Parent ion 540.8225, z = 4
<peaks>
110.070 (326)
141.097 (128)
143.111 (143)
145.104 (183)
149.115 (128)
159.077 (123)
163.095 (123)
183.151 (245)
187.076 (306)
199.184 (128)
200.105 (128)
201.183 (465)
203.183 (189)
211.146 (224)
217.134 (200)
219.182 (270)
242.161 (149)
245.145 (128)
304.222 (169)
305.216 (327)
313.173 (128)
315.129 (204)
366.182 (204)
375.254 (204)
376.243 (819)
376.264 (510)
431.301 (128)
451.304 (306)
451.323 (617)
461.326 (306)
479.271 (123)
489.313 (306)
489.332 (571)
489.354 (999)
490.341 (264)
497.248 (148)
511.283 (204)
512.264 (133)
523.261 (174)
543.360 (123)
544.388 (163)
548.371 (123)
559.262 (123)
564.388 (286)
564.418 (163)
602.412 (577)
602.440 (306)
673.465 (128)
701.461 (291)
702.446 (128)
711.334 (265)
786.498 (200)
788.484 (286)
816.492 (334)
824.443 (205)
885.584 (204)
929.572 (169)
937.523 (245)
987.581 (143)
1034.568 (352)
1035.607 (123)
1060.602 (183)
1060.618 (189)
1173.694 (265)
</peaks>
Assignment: [iTRAQ8plex]-ALLADAQIMLDHLK[iTRAQ8plex]
Confidence: secure, 99%
Formula: C83[13C]14H166N24[15N]2O26S; Precursor mass error: +0.5 ppm; Share of listed intensity explained: 33%; Bond coverage: 11 of 13; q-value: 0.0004; Source protein: Myosin XVIIIA (MYO18A, A0ABI8AK07); Residues: 1619-1632; Protein's organism: Felis catus
Ions assigned: 451.32 = y1 | 701.46 = y3 | 816.49 = y4 | 929.57 = y5 | 1060.62 = y6 | 1173.69 = y7 | 376.24 = b1 | 489.33 = b2 | 602.41 = b3 | 673.47 = b4 | 788.48 = b5 | 987.58 = b7 | 315.13 = DAQ internal | 110.07 = immonium H | 305.22 = intact tag

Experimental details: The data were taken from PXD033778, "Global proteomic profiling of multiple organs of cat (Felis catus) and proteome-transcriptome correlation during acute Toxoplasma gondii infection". The biological source of the sample is Felis catus. Recorded for this sample: time: 7 days post-infection. Peptides were produced with trypsin as the protease. The data come from TripleTOF 5600.